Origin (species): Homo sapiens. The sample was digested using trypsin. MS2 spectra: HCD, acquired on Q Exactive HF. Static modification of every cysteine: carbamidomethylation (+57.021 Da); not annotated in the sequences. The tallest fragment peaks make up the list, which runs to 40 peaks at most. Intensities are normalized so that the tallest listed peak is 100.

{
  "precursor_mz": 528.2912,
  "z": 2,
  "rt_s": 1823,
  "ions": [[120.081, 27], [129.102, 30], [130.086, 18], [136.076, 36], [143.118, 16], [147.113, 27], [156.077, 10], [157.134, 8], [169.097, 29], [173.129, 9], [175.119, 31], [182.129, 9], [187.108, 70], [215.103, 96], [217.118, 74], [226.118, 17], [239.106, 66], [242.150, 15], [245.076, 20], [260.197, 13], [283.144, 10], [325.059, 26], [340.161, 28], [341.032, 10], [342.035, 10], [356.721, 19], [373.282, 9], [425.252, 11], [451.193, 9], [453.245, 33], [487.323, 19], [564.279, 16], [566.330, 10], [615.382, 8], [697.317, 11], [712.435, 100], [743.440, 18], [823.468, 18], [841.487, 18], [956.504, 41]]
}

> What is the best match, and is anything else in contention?
VDEPQNLIK [99%]

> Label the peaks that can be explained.
129.102: y1-H2O, 130.086: y1-NH3, 147.113: y1, 187.108: a2, 215.103: b2, 226.118: int(PQ), 245.076: int(DE), 260.197: y2, 340.161: int(PQN), 356.721: y6^2, 373.282: y3, 453.245: int(PQNL), 487.323: y4, 566.330: int(PQNLI), 615.382: y5, 712.435: y6, 823.468: y7-H2O, 956.504: y8

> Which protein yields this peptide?
Albumin (ALB, P02769, Bos taurus), residues 404 to 412.